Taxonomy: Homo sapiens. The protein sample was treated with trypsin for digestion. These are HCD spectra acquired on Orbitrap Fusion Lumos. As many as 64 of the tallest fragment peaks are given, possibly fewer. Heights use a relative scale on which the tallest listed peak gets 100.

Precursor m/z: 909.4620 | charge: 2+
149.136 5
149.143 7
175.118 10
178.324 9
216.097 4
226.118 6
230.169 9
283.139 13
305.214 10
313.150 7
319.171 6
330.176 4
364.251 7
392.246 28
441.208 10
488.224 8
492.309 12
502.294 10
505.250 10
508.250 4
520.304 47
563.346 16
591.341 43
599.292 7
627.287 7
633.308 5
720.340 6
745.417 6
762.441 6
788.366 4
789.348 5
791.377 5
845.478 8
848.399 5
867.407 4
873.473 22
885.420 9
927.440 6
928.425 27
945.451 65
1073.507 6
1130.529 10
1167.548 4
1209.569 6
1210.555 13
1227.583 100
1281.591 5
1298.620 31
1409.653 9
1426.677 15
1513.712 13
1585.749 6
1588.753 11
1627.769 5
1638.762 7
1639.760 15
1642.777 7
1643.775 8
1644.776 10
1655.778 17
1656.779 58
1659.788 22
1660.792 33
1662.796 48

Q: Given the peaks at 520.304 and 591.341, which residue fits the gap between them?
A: The distance between the peaks is 71.037, which fits the residue mass of alanine (A), 71.037.

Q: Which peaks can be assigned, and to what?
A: 175.118 y1; 319.171 y3; 505.250 y4; 633.308 y5; 720.340 y6; 791.377 y7; 848.399 y8; 945.451 y9; 1073.507 y10; 1130.529 y11; 1227.583 y12; 1298.620 y13; 1426.677 y14; 392.246 b1; 520.304 b2; 591.341 b3; 745.417 b5; 873.473 b6; 488.224 y4-NH3; 927.440 y9-H2O; 928.425 y9-NH3; 1209.569 y12-H2O; 1210.555 y12-NH3; 1281.591 y13-NH3; 1409.653 y14-NH3; 502.294 b2-H2O; 364.251 a1; 492.309 a2; 563.346 a3; 845.478 a6; 216.097 int(SQ); 226.118 int(QP); 283.139 int(PGQ); 313.150 int(PGAS); 441.208 int(PGASQ); 508.250 int(PGQPGA); 627.287 int(PGASQW); 305.214 tag ion

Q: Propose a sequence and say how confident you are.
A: [+304.2071]-SQAPGQPGASQWGSR (prob. 99%)